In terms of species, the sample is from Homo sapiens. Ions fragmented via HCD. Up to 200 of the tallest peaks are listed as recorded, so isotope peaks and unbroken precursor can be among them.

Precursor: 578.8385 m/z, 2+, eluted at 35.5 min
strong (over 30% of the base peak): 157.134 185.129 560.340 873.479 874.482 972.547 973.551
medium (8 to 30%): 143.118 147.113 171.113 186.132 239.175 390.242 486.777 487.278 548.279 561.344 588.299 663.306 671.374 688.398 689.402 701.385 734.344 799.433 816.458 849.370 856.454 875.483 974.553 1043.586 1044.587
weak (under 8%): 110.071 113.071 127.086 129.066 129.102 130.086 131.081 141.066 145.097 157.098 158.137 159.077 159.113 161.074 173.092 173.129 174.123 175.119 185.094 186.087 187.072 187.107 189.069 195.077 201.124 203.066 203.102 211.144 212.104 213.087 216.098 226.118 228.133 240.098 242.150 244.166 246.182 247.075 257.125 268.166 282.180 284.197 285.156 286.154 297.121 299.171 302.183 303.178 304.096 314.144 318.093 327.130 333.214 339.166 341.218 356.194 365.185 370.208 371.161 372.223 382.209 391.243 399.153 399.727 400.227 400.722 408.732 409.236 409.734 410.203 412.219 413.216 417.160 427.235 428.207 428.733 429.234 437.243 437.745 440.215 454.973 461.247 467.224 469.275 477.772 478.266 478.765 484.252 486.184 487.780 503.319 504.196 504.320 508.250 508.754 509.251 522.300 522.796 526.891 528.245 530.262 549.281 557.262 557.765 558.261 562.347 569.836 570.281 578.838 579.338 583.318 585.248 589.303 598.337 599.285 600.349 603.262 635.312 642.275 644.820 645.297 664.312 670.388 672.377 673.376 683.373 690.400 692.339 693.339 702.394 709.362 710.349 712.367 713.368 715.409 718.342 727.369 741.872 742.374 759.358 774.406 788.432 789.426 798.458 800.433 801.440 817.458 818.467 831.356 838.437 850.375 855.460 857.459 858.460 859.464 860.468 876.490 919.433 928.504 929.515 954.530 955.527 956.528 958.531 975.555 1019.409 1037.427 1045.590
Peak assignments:
873.479	y9
185.129	b2
874.482	y9 isotope
972.547	y10
157.134	a2
560.340	y6
973.551	y10 isotope
688.398	y7
1043.586	y11
875.483	y9 2nd isotope
671.374	y7-NH3
486.777	y10++
1044.587	y11 isotope
561.344	y6 isotope
487.278	y10++ isotope
816.458	y8
974.553	y10 2nd isotope
856.454	y9-NH3
689.402	y7 isotope
143.118	int(AV-CO)
147.113	y1
186.132	b2 isotope
799.433	y8-NH3
171.113	int(AV)
285.156	int(VGQ)
399.727	y8-H2O++
284.197	b3
478.266	y10-NH3++
129.102	y1-H2O
672.377	y7-NH3 isotope
1045.590	y11 2nd isotope
186.087	int(GQ)
817.458	y8 isotope
857.459	y9-NH3 isotope
187.107	int(SV)
400.227	y8-H2O++ isotope
670.388	y7-H2O
503.319	y5
157.098	int(VG)
333.214	y3
955.527	y10-NH3
487.780	y10++ 2nd isotope
246.182	y2
800.433	y8-NH3 isotope
159.113	int(SV-CO)
478.765	y10-NH3++ isotope
130.086	y1-NH3
356.194	int(AVGQ)
413.216	int(VGQQ)
428.733	y9-NH3++
408.732	y8++
158.137	a2 isotope
228.133	int(AVG)
690.400	y7 2nd isotope
314.144	int(GQQ)
437.243	y9++
876.490	y9 3rd isotope
522.300	y11++
409.236	y8++ isotope
341.218	b4
257.125	int(QQ)
858.460	y9-NH3 2nd isotope
579.338	p++ isotope
429.234	y9-NH3++ isotope
578.838	p++
956.528	y10-NH3 isotope
299.171	int(QGL)
504.320	y5 isotope
954.530	y10-H2O
975.555	y10 3rd isotope
801.440	y8-NH3 2nd isotope
818.467	y8 2nd isotope
372.223	y4-H2O
569.836	p-H2O++
469.275	b5
409.734	y8++ 2nd isotope
437.745	y9++ isotope
562.347	y6 2nd isotope
673.376	y7-NH3 2nd isotope
477.772	y10-H2O++
Rank 1: IAVGQQGLGSVK (high, 99%)
Modifications: none
Intensity explained: 66%
Bond coverage: 10 of 11
Observed mass: 1155.662 Da